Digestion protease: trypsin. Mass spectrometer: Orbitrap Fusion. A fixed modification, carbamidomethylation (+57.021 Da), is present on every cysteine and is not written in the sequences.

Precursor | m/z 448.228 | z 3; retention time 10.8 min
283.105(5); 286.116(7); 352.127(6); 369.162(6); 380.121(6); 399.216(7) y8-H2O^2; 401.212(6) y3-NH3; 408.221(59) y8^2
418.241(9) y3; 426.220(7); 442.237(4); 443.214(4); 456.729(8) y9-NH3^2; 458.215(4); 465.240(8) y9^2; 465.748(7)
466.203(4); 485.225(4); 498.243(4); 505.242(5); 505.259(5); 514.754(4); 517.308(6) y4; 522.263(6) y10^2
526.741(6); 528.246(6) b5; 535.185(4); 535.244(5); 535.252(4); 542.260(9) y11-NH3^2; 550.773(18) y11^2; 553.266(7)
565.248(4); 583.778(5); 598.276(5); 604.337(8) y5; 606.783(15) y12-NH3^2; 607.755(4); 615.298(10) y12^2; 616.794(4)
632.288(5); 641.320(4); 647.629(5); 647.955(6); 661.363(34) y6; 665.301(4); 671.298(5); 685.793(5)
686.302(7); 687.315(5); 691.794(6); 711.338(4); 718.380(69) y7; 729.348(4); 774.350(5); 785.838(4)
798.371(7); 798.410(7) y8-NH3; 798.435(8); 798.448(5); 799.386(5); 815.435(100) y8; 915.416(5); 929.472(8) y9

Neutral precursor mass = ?
1341.662 Da, from (m/z − 1.00728) × 3.

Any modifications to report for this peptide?
No, none.

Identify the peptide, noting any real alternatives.
LEGNNPGGSVKDR
Confidence in the match: very high, 99%
Alternatives: none